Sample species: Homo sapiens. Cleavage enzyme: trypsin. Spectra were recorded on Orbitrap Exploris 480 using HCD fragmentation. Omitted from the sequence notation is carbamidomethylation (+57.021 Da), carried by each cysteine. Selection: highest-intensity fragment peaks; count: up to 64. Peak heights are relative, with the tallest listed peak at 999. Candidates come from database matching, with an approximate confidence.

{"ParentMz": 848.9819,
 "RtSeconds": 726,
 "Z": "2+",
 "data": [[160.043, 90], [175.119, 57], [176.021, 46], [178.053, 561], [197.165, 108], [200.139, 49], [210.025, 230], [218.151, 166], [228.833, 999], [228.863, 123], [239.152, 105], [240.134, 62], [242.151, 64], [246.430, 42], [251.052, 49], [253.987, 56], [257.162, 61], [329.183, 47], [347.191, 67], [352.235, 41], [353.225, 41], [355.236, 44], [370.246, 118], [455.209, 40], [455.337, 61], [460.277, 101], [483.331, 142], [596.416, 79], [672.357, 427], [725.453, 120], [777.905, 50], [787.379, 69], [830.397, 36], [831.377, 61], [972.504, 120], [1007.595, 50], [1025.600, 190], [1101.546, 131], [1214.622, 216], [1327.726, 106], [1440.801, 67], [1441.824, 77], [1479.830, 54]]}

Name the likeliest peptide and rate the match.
{"KQLILEGKDPDLEAK": "99%"}

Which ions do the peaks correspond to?
y6 (672.36), y11 (1214.62), b9 (1025.60), y2 (218.15), b4 (483.33), y10 (1101.55), b6 (725.45), y9 (972.50), b3 (370.25), y12 (1327.73), b2-H2O (239.15), y4 (460.28), b5 (596.42), y7 (787.38), y13 (1440.80), y3 (347.19), int. QL (242.15), b2-NH3 (240.13), a4 (455.34), b2 (257.16), b13 (1479.83), b9-H2O (1007.60), y2-H2O (200.14), y3-H2O (329.18), int. QLI (355.24), b3-H2O (352.24)

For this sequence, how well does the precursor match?
m/z calculated: 848.9776. Resulting error: +5.0 ppm.

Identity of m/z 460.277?
Peak m/z 460.277 -> y4: the last 4 residues (LEAK), charge 1+.

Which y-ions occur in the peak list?
y2, y3, y4, y6, y7, y9, y10, y11, y12 and y13.

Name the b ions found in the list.
b2, b3, b4, b5, b6, b9 and b13.